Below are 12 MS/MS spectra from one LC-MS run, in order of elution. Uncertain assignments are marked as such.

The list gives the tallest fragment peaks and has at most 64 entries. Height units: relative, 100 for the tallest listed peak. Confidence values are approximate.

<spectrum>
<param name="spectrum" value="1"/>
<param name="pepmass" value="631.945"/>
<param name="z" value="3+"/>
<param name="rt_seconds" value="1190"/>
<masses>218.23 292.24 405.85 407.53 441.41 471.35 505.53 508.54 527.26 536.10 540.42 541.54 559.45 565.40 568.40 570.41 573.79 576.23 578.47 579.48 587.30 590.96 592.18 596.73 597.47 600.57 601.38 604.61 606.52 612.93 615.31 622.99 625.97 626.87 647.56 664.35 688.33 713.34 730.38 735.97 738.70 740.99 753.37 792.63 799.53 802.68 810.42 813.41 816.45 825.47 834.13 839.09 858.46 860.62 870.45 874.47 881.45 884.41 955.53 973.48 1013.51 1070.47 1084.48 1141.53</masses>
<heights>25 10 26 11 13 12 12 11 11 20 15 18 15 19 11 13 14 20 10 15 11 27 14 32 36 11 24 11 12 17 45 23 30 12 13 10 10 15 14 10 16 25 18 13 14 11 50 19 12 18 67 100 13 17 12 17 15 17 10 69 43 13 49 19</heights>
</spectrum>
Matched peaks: y2 218.23, y5 576.23, y6 713.34, y7 810.42, y7 2+ 405.85, y8 881.45, y8 2+ 441.41, y10 2+ 541.54, y12 2+ 647.56, b5 601.38, b7 813.41, b8 884.41, b9 1013.51, b10 1084.48, b15 2+ 839.09, b16 2+ 874.47, precursor-H2O 3+ 625.97
Suggested sequence: AEERDPDAEAPHEGD(cam)AK, 25%; alternatively AEERDPDAEAPH(cam)EGDAK, 25%; alternatively AEERDPDAEAPHE(cam)GDAK, 20%; alternatively anything else, 30%
Localization is not certain.
Precursor neutral mass: 1892.813 Da

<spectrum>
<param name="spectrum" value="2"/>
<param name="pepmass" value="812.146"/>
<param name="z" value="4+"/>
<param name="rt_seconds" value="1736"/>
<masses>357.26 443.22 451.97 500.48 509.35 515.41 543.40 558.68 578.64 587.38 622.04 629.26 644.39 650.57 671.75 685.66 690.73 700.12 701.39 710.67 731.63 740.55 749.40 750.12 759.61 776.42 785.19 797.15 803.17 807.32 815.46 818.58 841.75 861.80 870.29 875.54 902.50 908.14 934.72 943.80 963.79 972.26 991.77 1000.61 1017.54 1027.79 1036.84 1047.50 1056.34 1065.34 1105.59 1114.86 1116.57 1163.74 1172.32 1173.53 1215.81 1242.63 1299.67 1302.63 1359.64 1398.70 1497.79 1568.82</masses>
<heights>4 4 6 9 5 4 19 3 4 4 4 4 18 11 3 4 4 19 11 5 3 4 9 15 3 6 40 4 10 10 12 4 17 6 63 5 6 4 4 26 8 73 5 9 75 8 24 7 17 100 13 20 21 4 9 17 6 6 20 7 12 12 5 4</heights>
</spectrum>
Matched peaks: y7 818.58, y10 1105.59, y11 1242.63, y11 2+ 622.04, y12 1299.67, y12 2+ 650.57, y13 1398.70, y13 2+ 700.12, y14 1497.79, y14 2+ 749.40, y15 1568.82, y15 2+ 785.19, y16 2+ 841.75, y17 2+ 870.29, y18 2+ 943.80, y19 2+ 972.26, y20 2+ 1036.84, y21 2+ 1065.34, y22 2+ 1114.86, y23 2+ 1172.32, y24 2+ 1215.81, b3 357.26, b5 543.40, b6 644.39, b7 701.39, b8 815.46, b9 902.50, b9 2+ 451.97, b10 1017.54, b10 2+ 509.35, b11 1116.57, b12 1173.53, b12 2+ 587.38, b13 1302.63, b14 1359.64
Suggested sequence: RAESVTGNSDVGEGFGLAVVGHGTERNENSAK as its M+1 isotope, 99%
Modifications: none | Elemental formula: C133H214N44O51 | Intensity explained: 80% | Precursor neutral mass: 3244.555 Da (M+1 peak)

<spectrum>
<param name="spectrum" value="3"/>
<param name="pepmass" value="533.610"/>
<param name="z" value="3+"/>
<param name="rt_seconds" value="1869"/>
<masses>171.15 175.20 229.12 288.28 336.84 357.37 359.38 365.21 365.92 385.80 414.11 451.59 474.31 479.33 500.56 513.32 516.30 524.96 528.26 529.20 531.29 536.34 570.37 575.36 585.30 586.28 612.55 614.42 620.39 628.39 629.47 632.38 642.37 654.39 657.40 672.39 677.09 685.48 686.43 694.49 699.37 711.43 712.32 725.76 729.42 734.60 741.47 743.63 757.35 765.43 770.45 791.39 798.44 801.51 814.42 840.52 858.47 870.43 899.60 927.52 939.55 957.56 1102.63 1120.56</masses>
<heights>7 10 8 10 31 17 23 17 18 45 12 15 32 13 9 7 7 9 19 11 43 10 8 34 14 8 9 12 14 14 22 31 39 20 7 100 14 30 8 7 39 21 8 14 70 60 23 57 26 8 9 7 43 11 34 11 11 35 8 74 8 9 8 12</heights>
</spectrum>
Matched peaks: y1 175.20, y2 288.28, y3 359.38, y4 531.29, y5 632.38, y6 729.42, y6 2+ 365.21, y7 858.47, y8 957.56, y9 1120.56, y10 2+ 629.47, y12 2+ 743.63, b2 229.12, b5 642.37, b6 741.47, b7 870.43, y4-H2O 513.32, y6-H2O 711.43, y9-H2O 1102.63, y11-H2O 2+ 677.09, b4 or y8 2+ 479.33, y5-H2O or a5 614.42, y6-H2O isotope 712.32
Suggested sequence: IDIHYVEPTD(cam)ALR, 75%; alternatively anything else, 25%
Precursor neutral mass: 1597.808 Da

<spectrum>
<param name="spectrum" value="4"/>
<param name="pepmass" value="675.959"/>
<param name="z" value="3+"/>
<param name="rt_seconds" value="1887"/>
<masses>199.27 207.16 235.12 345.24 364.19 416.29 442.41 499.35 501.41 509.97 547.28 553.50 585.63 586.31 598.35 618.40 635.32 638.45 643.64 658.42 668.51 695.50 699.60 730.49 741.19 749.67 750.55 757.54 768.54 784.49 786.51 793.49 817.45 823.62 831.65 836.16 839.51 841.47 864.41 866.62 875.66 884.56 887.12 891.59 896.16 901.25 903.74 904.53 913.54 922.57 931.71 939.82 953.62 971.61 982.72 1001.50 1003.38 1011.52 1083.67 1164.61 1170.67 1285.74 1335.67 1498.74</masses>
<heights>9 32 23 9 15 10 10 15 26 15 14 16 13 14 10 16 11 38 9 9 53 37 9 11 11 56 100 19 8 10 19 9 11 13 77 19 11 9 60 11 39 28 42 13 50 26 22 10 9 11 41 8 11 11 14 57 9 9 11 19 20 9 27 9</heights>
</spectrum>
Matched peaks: y3 345.24, y4 416.29, y5 547.28, y6 618.40, y8 864.41, y9 1001.50, y9 2+ 501.41, y10 1164.61, y12 1335.67, y12 2+ 668.51, y13 1498.74, y14 2+ 831.65, y15 2+ 896.16, y16 2+ 931.71, b2 235.12, b3 364.19, y15-H2O 2+ 887.12, y16-H2O 2+ 922.57, b11-H2O 2+ 695.50, a2 207.16, y13 2+ or y7 749.67
Suggested sequence: YAEYYGNYHDMAMAGLR as its M+1 isotope, 98%
Modifications: none | Elemental formula: C90H125N23O27S2 | Intensity explained: 50% | Precursor neutral mass: 2024.855 Da (M+1 peak)

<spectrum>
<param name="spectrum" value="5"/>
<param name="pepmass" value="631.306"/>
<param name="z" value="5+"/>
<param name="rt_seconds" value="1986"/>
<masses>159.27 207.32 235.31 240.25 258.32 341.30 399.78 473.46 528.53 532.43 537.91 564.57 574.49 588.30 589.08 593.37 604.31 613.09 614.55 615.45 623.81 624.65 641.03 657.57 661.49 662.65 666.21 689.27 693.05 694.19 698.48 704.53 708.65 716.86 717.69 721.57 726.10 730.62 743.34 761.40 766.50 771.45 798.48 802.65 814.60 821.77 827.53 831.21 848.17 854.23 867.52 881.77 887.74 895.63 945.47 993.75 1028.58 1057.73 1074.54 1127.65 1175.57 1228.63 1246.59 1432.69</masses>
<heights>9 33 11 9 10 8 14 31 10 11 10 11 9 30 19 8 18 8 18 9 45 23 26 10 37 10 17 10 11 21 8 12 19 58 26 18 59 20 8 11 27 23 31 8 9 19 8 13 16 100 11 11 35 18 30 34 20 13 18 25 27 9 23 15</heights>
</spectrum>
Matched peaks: y4 532.43, y5 661.49, y6 798.48, y6 2+ 399.78, y7 945.47, y7 2+ 473.46, y8 1074.54, y8 2+ 537.91, y9 1175.57, y9 2+ 588.30, y10 1246.59, y10 2+ 623.81, y11 1432.69, y11 2+ 716.86, y12 2+ 766.50, y14 2+ 895.63, y16 2+ 993.75, y17 2+ 1057.73, y21 3+ 854.23, y22 3+ 887.74, b5 593.37, y10-H2O 1228.63, y20 3+ or y13-H2O 2+ 821.77, y13 2+ or b21 3+ 831.21, y5 isotope 662.65
Suggested sequence: AYEQTPYGKKPVEEVWATEFHEELDR as its M+1 isotope, 99%
Modifications: none | Elemental formula: C143H207N35O46 | Intensity explained: 52% | Precursor neutral mass: 3151.494 Da (M+1 peak)

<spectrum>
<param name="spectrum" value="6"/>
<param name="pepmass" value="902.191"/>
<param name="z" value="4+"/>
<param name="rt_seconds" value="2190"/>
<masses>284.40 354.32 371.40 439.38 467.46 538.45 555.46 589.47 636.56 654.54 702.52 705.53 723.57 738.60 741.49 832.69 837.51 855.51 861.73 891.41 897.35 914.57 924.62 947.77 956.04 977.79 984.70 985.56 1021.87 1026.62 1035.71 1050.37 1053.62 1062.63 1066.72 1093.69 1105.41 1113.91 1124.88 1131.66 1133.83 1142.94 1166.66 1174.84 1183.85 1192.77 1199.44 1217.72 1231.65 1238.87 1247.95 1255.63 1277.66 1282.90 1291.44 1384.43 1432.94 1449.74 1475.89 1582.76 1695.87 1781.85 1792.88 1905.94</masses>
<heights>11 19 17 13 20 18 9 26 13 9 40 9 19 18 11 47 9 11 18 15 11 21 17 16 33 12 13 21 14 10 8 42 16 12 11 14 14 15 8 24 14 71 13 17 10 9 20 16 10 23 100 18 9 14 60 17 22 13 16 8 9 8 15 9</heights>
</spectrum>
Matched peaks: y5 589.47, y6 702.52, y10 1217.72, y15 1781.85, y17 2+ 1021.87, y18 2+ 1050.37, y20 2+ 1142.94, y22 2+ 1247.95, y22 3+ 832.69, y23 2+ 1291.44, y23 3+ 861.73, y25 3+ 956.04, b3 371.40, b5 555.46, b6 654.54, b7 741.49, y23-H2O 2+ 1282.90, b3-NH3 354.32, b4-NH3 467.46, b5-NH3 538.45, b6-H2O 636.56, b7-H2O 723.57, b10-H2O 1093.69
Suggested sequence: QQNLAVSPWSPLGQ(deam)GFLTGKYDRDEDLPEESK, 55%; alternatively QQNLAVSPWSPLGQGFLTGKYDRDEDLPEESK as its M+1 isotope, 35%
The 1 Da shift has two readings: isotope or deamidation.
Precursor neutral mass: 3604.735 Da

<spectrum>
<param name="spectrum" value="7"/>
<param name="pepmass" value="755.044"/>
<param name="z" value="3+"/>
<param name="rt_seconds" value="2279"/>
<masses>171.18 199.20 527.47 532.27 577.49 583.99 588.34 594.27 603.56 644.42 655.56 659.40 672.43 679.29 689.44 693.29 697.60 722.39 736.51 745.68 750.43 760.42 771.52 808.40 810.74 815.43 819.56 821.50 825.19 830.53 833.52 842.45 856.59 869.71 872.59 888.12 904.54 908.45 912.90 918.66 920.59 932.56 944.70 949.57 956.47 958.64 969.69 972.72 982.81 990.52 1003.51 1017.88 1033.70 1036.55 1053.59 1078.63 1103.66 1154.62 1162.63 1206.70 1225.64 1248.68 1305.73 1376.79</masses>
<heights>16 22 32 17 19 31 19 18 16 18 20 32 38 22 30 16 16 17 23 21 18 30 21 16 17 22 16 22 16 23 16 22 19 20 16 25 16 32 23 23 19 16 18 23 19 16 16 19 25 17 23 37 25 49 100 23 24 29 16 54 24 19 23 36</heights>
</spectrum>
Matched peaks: y6 672.43, y7 771.52, y8 842.45, y9 956.47, y10 1053.59, y10 2+ 527.47, y11 1154.62, y12 1225.64, y14 2+ 760.42, b6 644.42, b17-H2O 2+ 888.12
Suggested sequence: LAAC(cam)DLVFFATPNAVAMHSAR as its M+1 isotope, 99%
Modifications: carbamidomethylation on C4 | Elemental formula: C100H156N28O28S2 | Intensity explained: 23% | Precursor neutral mass: 2262.110 Da (M+1 peak)

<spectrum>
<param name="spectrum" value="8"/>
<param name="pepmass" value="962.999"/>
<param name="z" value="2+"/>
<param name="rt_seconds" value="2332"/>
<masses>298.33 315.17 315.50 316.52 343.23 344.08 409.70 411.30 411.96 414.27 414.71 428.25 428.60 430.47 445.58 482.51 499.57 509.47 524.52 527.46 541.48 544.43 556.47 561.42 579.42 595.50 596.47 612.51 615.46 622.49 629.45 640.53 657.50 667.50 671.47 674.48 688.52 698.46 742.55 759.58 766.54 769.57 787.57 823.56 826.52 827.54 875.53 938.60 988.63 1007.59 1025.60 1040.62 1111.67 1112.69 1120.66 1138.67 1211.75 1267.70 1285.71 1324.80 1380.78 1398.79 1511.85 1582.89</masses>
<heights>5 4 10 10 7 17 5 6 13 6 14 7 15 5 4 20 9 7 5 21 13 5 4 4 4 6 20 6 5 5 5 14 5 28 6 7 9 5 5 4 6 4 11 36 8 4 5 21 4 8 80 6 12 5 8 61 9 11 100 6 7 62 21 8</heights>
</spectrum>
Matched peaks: y3 411.30, y4 482.51, y5 596.47, y6 667.50, y7 766.54, y8 823.56, y9 938.60, y10 1025.60, y11 1138.67, y12 1285.71, y13 1398.79, y14 1511.85, y15 1582.89, b3 343.23, b4 414.27, b5 527.46, b6 640.53, b7 787.57, y5-NH3 579.42, y10-H2O 1007.59, y11-H2O 1120.66, y12-H2O 1267.70, y13-H2O 1380.78, b5-H2O 509.47, b6-H2O 622.49, b7-H2O 769.57, a3 315.17, a6 612.51, a7 759.58
Suggested sequence: VDQALLFISDGVANATYK, 90%
Modifications: none | Elemental formula: C87H137N21O28 | Intensity explained: 70% | Precursor neutral mass: 1923.983 Da

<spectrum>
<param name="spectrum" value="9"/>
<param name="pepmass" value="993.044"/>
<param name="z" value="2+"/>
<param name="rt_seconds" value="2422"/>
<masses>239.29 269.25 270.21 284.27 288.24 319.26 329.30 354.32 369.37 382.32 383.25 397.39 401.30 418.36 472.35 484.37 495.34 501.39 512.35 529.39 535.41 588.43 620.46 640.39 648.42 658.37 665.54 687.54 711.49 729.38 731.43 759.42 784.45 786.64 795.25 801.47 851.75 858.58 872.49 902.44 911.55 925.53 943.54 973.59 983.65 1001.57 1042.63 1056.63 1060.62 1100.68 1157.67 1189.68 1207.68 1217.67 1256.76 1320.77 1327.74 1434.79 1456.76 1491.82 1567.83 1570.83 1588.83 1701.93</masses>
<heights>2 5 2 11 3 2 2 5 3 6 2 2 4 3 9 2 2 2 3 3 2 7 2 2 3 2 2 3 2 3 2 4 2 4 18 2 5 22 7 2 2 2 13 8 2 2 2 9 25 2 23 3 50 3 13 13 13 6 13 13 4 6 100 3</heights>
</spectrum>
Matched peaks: no ion series assigned
Suggested sequence: no peptide assigned
Precursor neutral mass: 1984.073 Da

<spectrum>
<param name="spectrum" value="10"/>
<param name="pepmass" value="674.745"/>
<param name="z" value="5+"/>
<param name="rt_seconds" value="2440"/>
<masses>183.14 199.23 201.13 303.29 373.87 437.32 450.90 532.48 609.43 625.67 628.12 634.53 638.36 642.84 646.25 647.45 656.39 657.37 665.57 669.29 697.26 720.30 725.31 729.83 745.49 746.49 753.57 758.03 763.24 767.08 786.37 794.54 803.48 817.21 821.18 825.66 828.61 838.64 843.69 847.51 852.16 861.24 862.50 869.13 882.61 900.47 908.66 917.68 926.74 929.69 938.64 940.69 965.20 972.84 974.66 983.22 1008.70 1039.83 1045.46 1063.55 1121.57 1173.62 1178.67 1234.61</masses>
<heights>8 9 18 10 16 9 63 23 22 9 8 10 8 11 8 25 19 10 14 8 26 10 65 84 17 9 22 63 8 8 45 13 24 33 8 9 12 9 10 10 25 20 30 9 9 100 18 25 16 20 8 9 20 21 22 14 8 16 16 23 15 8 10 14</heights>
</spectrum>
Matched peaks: y3 437.32, y5 609.43, y6 2+ 373.87, y7 803.48, y8 900.47, y8 2+ 450.90, y9 1063.55, y9 2+ 532.48, y16 2+ 869.13, y23 3+ 862.50, y7-NH3 786.37, y9-H2O 1045.46, a2 201.13, b14 2+ or y22 3+ 817.21
Suggested sequence: EVLIESLHTLLDRLPDTASAMYPGHGDVYR as its M+1 isotope, 90%
Modifications: none | Elemental formula: C149H234N40O47S | Intensity explained: 34% | Precursor neutral mass: 3368.689 Da (M+1 peak)

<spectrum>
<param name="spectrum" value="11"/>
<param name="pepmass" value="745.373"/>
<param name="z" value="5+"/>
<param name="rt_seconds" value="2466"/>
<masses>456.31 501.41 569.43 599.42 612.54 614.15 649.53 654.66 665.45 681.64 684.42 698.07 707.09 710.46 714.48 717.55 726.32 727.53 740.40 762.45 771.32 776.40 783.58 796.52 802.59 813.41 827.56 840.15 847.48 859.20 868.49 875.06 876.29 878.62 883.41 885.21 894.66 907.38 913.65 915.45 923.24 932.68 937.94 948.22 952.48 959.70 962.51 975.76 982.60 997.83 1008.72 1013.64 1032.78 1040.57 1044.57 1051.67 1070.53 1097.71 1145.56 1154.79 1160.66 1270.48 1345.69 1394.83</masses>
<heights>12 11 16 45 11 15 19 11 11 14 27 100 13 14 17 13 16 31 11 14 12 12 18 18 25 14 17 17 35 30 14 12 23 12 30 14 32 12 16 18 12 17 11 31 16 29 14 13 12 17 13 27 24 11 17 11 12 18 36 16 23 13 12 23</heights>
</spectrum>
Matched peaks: y5 599.42, y6 714.48, y7 827.56, y8 1013.64, y9 1160.66, y10 2+ 649.53, y11 1394.83, y11 2+ 698.07, y15 2+ 883.41, y16 2+ 948.22, y19 2+ 1097.71, y22 2+ 1270.48, y22 3+ 847.48, b5 456.31, b6 569.43, b7 684.42, b9 868.49, b11 1070.53
Suggested sequence: AGVDLIDLADSLTEDEAVEGAKDPHFWLDPQRAK as its M+1 isotope, 99%
Modifications: none | Elemental formula: C164H253N43O56 | Intensity explained: 39% | Precursor neutral mass: 3721.829 Da (M+1 peak)

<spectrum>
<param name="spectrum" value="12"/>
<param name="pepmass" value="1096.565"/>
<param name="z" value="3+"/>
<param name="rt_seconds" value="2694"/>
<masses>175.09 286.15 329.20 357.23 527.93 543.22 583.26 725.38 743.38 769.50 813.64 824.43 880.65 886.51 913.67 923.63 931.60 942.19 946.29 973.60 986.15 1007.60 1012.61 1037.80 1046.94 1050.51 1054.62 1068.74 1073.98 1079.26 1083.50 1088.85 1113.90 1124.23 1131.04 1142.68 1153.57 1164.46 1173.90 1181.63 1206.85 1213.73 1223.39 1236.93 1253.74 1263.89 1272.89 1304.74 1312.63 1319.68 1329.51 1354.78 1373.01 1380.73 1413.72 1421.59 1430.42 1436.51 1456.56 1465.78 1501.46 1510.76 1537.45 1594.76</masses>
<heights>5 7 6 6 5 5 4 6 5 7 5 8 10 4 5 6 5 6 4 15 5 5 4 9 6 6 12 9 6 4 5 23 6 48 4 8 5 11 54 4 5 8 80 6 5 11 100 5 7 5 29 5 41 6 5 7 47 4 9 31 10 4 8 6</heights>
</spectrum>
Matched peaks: y1 175.09, y7 769.50, y9 1054.62, y9 2+ 527.93, y15 2+ 880.65, y17 2+ 973.60, y19 2+ 1088.85, y20 2+ 1124.23, y21 2+ 1173.90, y22 2+ 1223.39, y23 2+ 1272.89, y24 2+ 1329.51, y25 2+ 1373.01, y26 2+ 1430.42, y27 2+ 1465.78, y28 2+ 1501.46, b3 286.15, b4 357.23, b6 543.22, b8 743.38, y12-NH3 1380.73, y21-H2O 2+ 1164.46, y23-H2O 2+ 1263.89, b8-H2O 725.38, b9-H2O 824.43, b21-H2O 2+ 1050.51, a4 329.20, a11 1012.61, y18 2+ or y9-NH3 1037.80
Suggested sequence: VDAAADSIVVVATEVSSQFEVDREGPVLLDR as its M+1 isotope, 99%
Modifications: none | Elemental formula: C142H232N38O51 | Intensity explained: 76% | Precursor neutral mass: 3286.673 Da (M+1 peak)

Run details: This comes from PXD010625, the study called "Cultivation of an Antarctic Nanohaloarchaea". The study cultivates the Antarctic nanohaloarchaeon Candidatus Nanohaloarchaeum antarcticus and shows it depends on the haloarchaeal host Halorubrum lacusprofundi. Proteomics of an enrichment co-culture rich in the nanohaloarchaeon assessed its metabolic pathways and the very large SPEARE protein. Protein from one culture was separated by gel electrophoresis into molecular-weight slices, and each slice was analysed. The peptides come from proteins digested with trypsin. Instrument of acquisition: Orbitrap Fusion Lumos. The fragment scans are low resolution (about ±0.5 m/z).